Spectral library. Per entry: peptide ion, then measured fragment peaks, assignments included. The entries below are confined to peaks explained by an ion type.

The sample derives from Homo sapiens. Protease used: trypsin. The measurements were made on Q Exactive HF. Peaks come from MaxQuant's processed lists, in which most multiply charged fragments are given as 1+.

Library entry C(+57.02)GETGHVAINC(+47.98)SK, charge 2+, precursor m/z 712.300
129.102 17 y1-H2O
130.086 36 y1-NH3
133.043 4 a1
147.113 90 y1
216.134 9 y2-H2O
218.059 13 b2
234.145 100 y2
347.102 16 b3
385.139 45 y3
482.155 11 y4-NH3
499.182 27 y4
595.239 5 y5-NH3
612.265 11 y5
614.235 7 a6
642.230 22 b6
666.279 4 y6-NH3
683.303 16 y6
741.298 39 b7
782.371 6 y7
784.340 5 a8
812.336 56 b8
897.425 5 a9
925.420 48 b9
976.452 6 y9
1022.436 4 b10-NH3
1039.462 30 b10
1077.500 4 y10
1277.487 5 b12
Match probability: 90%

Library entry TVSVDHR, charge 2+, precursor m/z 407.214
110.071 10 imm. H
112.087 2 imm. R-NH3
158.092 2 y1-NH3
159.113 4 VS-CO internal
173.128 100 a2
175.119 12 y1
187.108 5 VS internal
201.123 14 b2
307.156 6 y5++
312.177 56 y2
356.690 3 y6++
427.204 5 y3
526.274 4 y4
595.294 4 y5-H2O
596.277 2 y5-NH3
613.305 67 y5
712.372 1 y6
Match probability: 99%

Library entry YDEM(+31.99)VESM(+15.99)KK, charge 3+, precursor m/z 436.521
102.055 6 imm. E
129.102 14 y1-H2O
136.076 100 imm. Y
147.113 5 y1
217.082 11 ES internal
245.077 13 DE internal
251.102 5 a2
275.069 3 EM(+31.99)-H2O internal
275.208 3 y2
279.097 4 b2
293.080 4 EM(+31.99) internal
369.196 3 y6++
408.107 17 DEM(+31.99) internal
445.277 6 y4-CH4SO
509.275 12 y4
571.170 4 b4
574.319 5 y5-CH4SO
620.307 4 y5-H2O
638.318 14 y5
673.389 3 y6-CH4SO
737.387 10 y6
836.418 7 y7-CH4SO
900.416 18 y7
1011.448 18 y8-H2O
1029.459 8 y8
1080.487 12 y9-CH4SO
1144.485 34 y9
Match probability: 90%

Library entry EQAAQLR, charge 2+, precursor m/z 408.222
101.071 4 imm. Q
102.055 9 a1
115.087 4 AA-CO internal
143.081 3 AA internal
158.092 3 y1-NH3
175.119 20 y1
240.098 42 b2-H2O
241.082 4 b2-NH3
258.108 5 b2
271.140 4 QAA internal
271.176 3 y2-NH3
288.203 21 y2
311.135 25 b3-H2O
335.187 4 y6-NH3++
382.172 4 b4-H2O
399.235 8 y3-NH3
416.261 32 y3
470.272 5 y4-NH3
487.299 45 y4
541.309 5 y5-NH3
558.336 100 y5
669.368 13 y6-NH3
Match probability: 90%
Not ruled out: EQAAQIR - 10%